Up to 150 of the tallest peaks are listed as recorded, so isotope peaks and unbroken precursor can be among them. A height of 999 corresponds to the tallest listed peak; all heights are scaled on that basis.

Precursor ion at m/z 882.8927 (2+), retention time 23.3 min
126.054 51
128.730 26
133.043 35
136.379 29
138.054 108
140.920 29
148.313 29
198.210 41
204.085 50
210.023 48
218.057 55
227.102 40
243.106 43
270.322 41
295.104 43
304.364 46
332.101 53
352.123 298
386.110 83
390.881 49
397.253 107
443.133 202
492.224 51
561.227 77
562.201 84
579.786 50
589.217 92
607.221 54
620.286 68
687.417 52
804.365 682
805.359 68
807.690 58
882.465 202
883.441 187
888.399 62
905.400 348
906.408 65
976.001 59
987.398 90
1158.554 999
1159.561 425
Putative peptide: QNC[+57.0215]GFPGVTPSQC[+57.0215]ANK
Probability: 90%
Error: -0.6 ppm
Cleavages seen: 6 of 15
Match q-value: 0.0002
Measured neutral mass: 1763.771 Da
Order not fixed by the main ion series: Q1-N2, C3-F5, P6-V8, P10-S11, C13-K16
Ion assignments: 133.043 immonium C(cam); 218.057 C[+57.0215]G internal; 243.106 b2; 332.101 NC[+57.0215]G internal; 386.110 b3-NH3; 443.133 b4-NH3; 492.224 y4; 579.786 y11 2+; 589.217 b5-H2O; 607.221 b5; 620.286 y5; 804.365 y7; 888.399 y8-NH3; 905.400 y8; 906.408 y8 iso1; 1158.554 y11; 1159.561 y11 iso1

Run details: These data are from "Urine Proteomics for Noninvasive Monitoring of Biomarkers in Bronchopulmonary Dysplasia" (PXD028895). Origin (species): Homo sapiens. The sample: material: urine; time: within 72 hours of birth; extract: MStern Blotting tryptic digest. The digestion used trypsin. The mass spectrometer used was Q Exactive, with HCD as the fragmentation method.